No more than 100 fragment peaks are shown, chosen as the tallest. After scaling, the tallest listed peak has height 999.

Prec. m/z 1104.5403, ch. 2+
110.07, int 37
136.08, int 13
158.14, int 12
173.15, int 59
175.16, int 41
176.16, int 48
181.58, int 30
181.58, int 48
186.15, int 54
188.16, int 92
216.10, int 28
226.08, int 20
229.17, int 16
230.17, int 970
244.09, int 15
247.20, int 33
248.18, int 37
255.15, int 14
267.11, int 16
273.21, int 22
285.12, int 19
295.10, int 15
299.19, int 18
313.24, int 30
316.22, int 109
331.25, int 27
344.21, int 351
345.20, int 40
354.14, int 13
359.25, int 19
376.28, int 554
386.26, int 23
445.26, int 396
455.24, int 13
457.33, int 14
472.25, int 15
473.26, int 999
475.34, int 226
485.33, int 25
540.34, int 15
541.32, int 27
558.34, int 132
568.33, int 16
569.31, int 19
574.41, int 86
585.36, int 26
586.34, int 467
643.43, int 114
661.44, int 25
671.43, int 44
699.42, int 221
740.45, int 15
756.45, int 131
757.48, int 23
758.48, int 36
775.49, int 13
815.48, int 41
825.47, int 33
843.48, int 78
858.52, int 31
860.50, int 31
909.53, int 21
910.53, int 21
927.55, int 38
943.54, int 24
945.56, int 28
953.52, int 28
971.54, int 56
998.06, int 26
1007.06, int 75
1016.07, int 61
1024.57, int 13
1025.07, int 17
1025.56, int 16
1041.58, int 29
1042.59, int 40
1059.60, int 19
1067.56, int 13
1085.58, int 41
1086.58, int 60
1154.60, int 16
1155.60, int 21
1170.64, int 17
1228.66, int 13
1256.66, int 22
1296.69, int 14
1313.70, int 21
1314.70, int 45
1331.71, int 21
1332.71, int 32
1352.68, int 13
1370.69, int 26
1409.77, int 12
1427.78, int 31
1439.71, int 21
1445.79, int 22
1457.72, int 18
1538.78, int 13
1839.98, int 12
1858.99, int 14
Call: (+229.16)-NEILGSQNS(+79.97)T(+79.97)NSVVK(+229.16) (good); alternatively (+229.16)-NEILGSQNS(+79.97)TNS(+79.97)VVK(+229.16) (speculative); alternatively (+229.16)-NEILGS(+79.97)QNST(+79.97)NSVVK(+229.16) (speculative)
The peaks do not settle the modification site.
PTMs: a TMT 6/10/11-plex tag on the N-terminus, phosphorylation on S9, phosphorylation on T10 and a TMT 6/10/11-plex tag on K15
Chemical formula: C81[13C]8H154N22[15N]2O36P2
Error: +0.8 ppm
Share of listed intensity explained: 75%
Bond coverage: 13 of 14
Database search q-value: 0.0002
Organism: Plasmodium falciparum
Neutral mass: 2207.066 Da
Marked peaks under the best match: y1 = 376.28 | y2 = 475.34 | y3 = 574.41 | y4 = 661.44 | y5 = 775.49 | b1 = 344.21 | b2 = 473.26 | b3 = 586.34 | b4 = 699.42 | b5 = 756.45 | b6 = 843.48 | b7 = 971.54 | b8 = 1085.58 | y1-NH3 = 359.25 | y2-H2O = 457.33 | y4-H2O = 643.43 | y5-H2O = 757.48 | y6-H3PO4 = 858.52 | b2-H2O = 455.24 | b3-H2O = 568.33 | b3-NH3 = 569.31 | b6-H2O = 825.47 | b7-H2O = 953.52 | b8-H2O = 1067.56 | b9-H3PO4 = 1154.60 | a1 = 316.22 | a2 = 445.26 | a3 = 558.34 | a4 = 671.43 | a6 = 815.48 | a7 = 943.54 | int SQ = 216.10 | cleaved tag = 230.17 | b9-H3PO4 iso1 = 1155.60

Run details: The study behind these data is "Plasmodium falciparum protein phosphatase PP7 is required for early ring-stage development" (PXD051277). organism=Plasmodium falciparum 3D7. The sample: strain: 3D7 DiCre PP7-HA:loxP; material: schizonts (saponin-lysed parasite pellet); medium: RPMI 1640 with Albumax II in human erythrocytes; extract: SMOAC phosphopeptide enrichment, basic reversed-phase fractionation; tmt channels: vehicle (DMSO) vs rapamycin-induced PP7 disruption, 5 each; fraction: fraction 4. Digested with trypsin. Fragmentation was carried out by HCD, with Orbitrap Eclipse as the instrument.